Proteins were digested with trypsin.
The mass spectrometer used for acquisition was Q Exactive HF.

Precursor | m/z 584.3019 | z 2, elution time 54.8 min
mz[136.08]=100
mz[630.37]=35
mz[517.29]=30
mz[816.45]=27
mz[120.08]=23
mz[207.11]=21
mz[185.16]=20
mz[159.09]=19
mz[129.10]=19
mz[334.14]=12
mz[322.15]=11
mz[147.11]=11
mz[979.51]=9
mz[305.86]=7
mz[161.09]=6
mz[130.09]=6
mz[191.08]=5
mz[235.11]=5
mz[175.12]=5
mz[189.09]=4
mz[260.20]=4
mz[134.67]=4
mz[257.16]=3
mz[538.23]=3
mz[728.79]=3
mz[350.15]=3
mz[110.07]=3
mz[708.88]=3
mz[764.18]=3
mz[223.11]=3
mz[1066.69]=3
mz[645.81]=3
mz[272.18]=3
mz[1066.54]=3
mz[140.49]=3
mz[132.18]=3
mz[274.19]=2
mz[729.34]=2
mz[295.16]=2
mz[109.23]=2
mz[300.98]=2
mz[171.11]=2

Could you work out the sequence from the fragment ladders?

Charge 2+ and m/z 584.3019 put the neutral mass of the precursor at 1166.589 Da.

The y ions, taken from the C-terminus, build up from water plus a proton (19.018):
y1 175.12: +156.10 = R
y2 274.19: +99.07 = V
y4 517.29: +243.10 = a gap that could be D + Q, or E + N, or G + W
y5 630.37: +113.08 = L/I
y6 816.45: +186.08 = W
y7 979.51: +163.06 = Y
y8 1066.54: +87.03 = S
Delta mass, final y ion to intact peptide (MH+): 101.06 = T

From a start of one proton (1.007), the b ions read from the N-terminal end:
b2 189.09: +188.08 = a gap that could be S + T
b4 538.23: +349.14 = a gap that could be W + Y

These steps get as far as TSYWL{243.10}VR, leaving the gaps open. Any L could be I.

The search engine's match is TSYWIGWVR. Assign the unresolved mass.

GW accounts for the 243.10 gap (calc. 243.101).
Calculated mass 1166.587 Da; observed 1166.589 Da.

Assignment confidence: 0.99
Peak annotations: 136.08 (imm Y) | 630.37 (y5) | 517.29 (y4) | 816.45 (y6) | 159.09 (imm W) | 334.14 (b3-H2O) | 322.15 (internal YW-CO) | 979.51 (y7) | 161.09 (a2) | 175.12 (y1) | 189.09 (b2) | 257.16 (y2-NH3) | 538.23 (b4) | 350.15 (internal YW) | 1066.54 (y8) | 274.19 (y2) | 171.11 (internal IG)